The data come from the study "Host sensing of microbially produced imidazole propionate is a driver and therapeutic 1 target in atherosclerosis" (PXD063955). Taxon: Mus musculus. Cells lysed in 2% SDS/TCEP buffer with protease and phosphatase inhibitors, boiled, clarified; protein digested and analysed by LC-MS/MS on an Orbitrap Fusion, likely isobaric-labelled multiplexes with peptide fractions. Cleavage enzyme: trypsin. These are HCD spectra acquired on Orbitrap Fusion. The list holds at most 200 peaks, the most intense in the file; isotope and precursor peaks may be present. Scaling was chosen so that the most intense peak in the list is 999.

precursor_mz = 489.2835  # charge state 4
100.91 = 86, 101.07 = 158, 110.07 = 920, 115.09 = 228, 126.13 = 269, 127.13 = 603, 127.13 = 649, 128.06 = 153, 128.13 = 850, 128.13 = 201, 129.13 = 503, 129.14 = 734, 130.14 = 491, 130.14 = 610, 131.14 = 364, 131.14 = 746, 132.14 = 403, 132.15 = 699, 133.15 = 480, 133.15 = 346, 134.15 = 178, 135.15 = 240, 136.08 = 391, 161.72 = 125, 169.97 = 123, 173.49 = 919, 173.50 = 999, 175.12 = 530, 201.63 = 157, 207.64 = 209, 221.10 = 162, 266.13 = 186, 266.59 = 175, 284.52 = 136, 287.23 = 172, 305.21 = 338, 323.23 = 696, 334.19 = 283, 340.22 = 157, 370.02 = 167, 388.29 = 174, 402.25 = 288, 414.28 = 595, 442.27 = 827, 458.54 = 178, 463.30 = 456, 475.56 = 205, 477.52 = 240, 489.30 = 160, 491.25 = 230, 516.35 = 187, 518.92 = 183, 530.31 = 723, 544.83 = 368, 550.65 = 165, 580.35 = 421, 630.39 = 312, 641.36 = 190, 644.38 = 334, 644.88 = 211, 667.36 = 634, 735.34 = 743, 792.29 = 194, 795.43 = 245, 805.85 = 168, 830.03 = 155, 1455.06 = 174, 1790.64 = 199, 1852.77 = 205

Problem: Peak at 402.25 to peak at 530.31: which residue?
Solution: A gap of 128.06 fits glutamine (Q), residue mass 128.06.

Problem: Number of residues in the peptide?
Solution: Its length is 11 residues.

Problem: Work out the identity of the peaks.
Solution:
y1+ +R 175.12
y3+ +QV 402.25
y3++ 201.63
y4+ +Q 530.31
y5+ +H 667.36
y5++ 334.19
y6+ +Q 795.43
b3++ +(tmtpro)-K(tmtpro)TS 463.30
b4++ +Y 544.83
b5++ +A 580.35
b6++ +Q 644.38
immonium Q 101.07
immonium H 110.07
immonium Y 136.08
whole tag 305.21
reporter ion 126.13
reporter ion 127.13
reporter ion 127.13
reporter ion 128.13
reporter ion 128.13
reporter ion 129.13
reporter ion 129.14
reporter ion 130.14
reporter ion 130.14
reporter ion 131.14
reporter ion 131.14
reporter ion 132.14
reporter ion 132.15
reporter ion 133.15
reporter ion 133.15
reporter ion 134.15
reporter ion 135.15
b6++ isotope 644.88

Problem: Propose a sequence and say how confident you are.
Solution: (tmtpro)-K(tmtpro)TSYAQHQQVR (99%)

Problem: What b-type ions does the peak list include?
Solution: b3, b4, b5 and b6.

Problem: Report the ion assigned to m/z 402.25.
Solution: It is y3+ at m/z 402.25: the last 3 residues (QVR), charge 1+.

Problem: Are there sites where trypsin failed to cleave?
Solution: Yes; the enzyme missed 1, after K1.

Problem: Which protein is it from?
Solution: Small ribosomal subunit protein eS1 (Rps3a, P97351), residues 152 to 162 (other genes whose proteins hold it: 1).